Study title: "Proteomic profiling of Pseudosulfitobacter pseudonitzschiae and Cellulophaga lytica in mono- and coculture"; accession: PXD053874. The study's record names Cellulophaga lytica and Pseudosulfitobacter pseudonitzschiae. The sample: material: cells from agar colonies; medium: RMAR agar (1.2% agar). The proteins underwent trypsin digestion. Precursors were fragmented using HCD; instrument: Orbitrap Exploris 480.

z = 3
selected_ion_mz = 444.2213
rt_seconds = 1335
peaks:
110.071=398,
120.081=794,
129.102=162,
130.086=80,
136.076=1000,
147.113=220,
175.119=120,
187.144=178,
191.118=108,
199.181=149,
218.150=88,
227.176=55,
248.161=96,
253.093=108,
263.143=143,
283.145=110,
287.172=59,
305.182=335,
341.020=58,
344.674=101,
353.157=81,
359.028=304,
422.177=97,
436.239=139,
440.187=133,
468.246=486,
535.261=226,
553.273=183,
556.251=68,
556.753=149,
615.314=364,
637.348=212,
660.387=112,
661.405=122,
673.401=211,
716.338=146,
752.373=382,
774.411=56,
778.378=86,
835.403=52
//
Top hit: TNHSLYFYGTK [99%]
PTMs: none; Monoisotopic mass: 1329.6354 Da; Cleavages seen: 8 of 10; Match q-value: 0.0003; Taxon: Cellulophaga lytica; Neutral mass: 1329.642 Da; Specificity: one end was not made by the enzyme; Order taken from the database: T1-H3
Fragment matches: y1 at 147.11, y2 at 248.16, y3 at 305.18, y4 at 468.25, y5 at 615.31, y6 at 778.38, b3 at 353.16, b4 at 440.19, b5 at 553.27, b6 at 716.34, y1-H2O at 129.10, y1-NH3 at 130.09, y3-H2O at 287.17, b4-H2O at 422.18, b5-H2O at 535.26, H immonium at 110.07, F immonium at 120.08, Y immonium at 136.08